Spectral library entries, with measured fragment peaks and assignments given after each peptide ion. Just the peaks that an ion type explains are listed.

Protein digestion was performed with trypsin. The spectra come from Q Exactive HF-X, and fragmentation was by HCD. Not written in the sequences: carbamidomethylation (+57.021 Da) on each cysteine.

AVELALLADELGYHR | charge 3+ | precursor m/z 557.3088
143.120	100	a2
157.136	15	LA-CO internal
171.115	46	b2
175.121	15	y1
185.131	21	LA internal
215.142	13	EL-CO internal
229.121	6	VE internal
243.138	12	EL internal
296.165	8	ELA-H2O internal
298.217	15	LAL internal
300.159	22	b3
312.183	8	y2
314.175	22	ELA internal
427.261	8	ELAL internal
480.736	13	y8++
532.270	26	y4
537.280	19	y9++
593.822	9	y10++
629.343	8	y11++
645.357	14	y5
774.398	15	y6
889.426	27	y7
960.466	47	y8
1073.552	24	y9
1186.639	6	y10
Match probability: 99%

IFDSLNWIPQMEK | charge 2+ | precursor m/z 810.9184
120.083	17	F immonium
129.104	4	y1-H2O
147.115	5	y1
226.122	8	PQ internal
233.168	26	a2
261.163	10	b2
332.129	4	FDS-H2O internal
350.139	5	FDS internal
357.164	5	PQM internal
376.191	8	b3
407.202	11	y3
414.219	5	LNW internal
445.214	8	b4-H2O
463.224	6	b4
486.208	8	PQME internal
614.307	4	y5-H2O
632.316	100	y5
745.402	17	y6
859.413	3	b7-NH3
876.435	4	b7
931.482	10	y7
1045.528	12	y8
1069.547	3	b9-NH3
1158.615	4	y9
1360.674	8	y11
Match probability: 99%

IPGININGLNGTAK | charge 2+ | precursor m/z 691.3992
129.104	20	y1-H2O
130.088	12	y1-NH3
147.115	26	y1
183.152	18	a2
200.142	19	y2-H2O
211.147	11	b2
218.153	9	y2
268.169	29	b3
382.213	13	PGIN internal
490.269	9	y5
495.300	11	b5
626.348	15	y13-NH3++
634.860	100	y13++
660.376	13	y7
887.506	13	y9
1001.550	29	y10
1171.661	19	y12
Match probability: 90%